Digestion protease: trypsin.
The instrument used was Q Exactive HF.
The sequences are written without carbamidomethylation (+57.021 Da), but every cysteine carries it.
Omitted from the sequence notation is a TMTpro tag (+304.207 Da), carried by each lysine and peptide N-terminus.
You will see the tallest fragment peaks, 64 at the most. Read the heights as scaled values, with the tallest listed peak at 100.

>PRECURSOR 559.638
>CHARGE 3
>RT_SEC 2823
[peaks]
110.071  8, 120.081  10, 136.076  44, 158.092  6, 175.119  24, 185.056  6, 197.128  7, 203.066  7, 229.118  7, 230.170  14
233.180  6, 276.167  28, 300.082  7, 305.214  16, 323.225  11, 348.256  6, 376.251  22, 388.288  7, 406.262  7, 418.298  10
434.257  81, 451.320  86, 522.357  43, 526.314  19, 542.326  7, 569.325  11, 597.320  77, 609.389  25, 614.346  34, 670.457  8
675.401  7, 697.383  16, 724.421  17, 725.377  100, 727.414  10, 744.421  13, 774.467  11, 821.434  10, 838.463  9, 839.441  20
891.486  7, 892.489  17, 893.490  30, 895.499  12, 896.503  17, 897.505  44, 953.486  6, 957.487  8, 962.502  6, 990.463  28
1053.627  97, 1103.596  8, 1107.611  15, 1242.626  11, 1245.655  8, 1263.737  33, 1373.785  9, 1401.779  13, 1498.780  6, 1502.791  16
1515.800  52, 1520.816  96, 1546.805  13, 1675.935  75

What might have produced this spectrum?
1. EYQLN(deam)DSAK (99%)

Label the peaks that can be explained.
imm(Y) (136.076); tag ion (305.214); a_1 (406.262); b_1 (434.257); y_1 (451.320); y_2 (522.357); a_2 (569.325); b_2 (597.320); y_3 (609.389); a_3 (697.383); y_4 (724.421); b_3 (725.377); b_4-NH3 (821.434); b_4 (838.463); y_5 (839.441); b_5 (953.486)